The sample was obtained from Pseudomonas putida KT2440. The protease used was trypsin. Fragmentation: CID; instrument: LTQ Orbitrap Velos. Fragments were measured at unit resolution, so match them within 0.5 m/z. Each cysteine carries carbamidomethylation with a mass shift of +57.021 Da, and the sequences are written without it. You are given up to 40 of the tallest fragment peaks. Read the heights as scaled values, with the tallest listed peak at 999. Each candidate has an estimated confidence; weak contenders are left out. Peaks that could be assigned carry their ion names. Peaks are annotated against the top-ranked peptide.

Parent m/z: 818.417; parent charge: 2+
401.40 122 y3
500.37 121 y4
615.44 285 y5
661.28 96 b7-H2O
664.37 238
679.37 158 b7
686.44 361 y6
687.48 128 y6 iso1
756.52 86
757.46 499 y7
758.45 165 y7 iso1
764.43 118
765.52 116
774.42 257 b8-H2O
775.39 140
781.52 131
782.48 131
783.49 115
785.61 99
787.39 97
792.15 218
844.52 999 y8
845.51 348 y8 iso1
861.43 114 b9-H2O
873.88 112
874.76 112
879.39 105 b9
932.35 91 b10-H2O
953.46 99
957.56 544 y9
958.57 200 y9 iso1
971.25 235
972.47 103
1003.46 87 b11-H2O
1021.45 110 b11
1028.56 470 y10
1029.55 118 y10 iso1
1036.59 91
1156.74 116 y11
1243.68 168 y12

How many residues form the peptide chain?
It contains 16 residues.

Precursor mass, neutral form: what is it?
1634.819 Da, from (m/z − 1.00728) × 2.

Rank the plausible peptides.
DGGYSQALSAADVLLR
Est. probability: 99%
Lower-ranked matches: none found

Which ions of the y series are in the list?
y3, y4, y5, y6, y7, y8, y9, y10, y11 and y12.

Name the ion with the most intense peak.
The signal at m/z 844.52 corresponds to y8, namely the last 8 residues (SAADVLLR), charge 1+.

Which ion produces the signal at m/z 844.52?
The m/z 844.52 peak is y8, meaning the last 8 residues (SAADVLLR), charge 1+.